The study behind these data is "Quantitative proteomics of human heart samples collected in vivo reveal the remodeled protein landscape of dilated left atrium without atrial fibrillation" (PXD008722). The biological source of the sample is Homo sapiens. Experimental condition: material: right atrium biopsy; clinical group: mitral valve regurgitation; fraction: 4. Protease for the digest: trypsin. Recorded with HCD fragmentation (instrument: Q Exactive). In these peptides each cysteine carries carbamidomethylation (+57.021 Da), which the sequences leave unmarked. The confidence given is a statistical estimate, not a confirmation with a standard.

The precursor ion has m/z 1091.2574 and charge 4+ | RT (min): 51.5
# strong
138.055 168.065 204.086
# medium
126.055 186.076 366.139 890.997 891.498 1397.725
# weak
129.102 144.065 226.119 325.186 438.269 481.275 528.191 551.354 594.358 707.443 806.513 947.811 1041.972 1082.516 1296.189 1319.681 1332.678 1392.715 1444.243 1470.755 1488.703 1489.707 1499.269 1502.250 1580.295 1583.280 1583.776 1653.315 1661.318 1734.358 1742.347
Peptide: not identified